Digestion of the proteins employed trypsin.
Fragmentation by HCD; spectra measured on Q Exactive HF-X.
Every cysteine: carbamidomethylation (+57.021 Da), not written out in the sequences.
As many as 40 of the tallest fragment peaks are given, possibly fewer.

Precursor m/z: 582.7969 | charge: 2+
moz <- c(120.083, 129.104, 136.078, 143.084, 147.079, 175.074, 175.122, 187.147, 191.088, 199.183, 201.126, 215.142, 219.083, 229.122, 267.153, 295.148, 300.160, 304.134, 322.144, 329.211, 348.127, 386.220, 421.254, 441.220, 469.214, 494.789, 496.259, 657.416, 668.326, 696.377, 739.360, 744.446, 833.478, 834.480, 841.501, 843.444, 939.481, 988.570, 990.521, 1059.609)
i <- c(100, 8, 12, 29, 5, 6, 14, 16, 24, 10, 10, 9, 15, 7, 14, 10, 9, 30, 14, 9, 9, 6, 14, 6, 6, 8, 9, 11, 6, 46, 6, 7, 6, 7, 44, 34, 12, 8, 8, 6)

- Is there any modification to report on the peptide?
  No modifications to list.

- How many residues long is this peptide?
  Number of residues: 10.

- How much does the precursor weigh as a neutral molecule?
  Result 1163.579 Da; calc: (m/z − 1.00728) × 2.

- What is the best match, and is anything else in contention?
  SSFFISSFSR
Match confidence: near certain

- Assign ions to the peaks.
  y1 (175.122); y4 (496.259); y6 (696.377); y7 (843.444); y8 (990.521); b2 (175.074); b3 (322.144); b4 (469.214); b3-18 (304.134); a2 (147.079); a4 (441.220); IS internal (201.126); FF-28 internal (267.153); FF internal (295.148); immonium F (120.083)

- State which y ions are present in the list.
  y1, y4, y6, y7 and y8.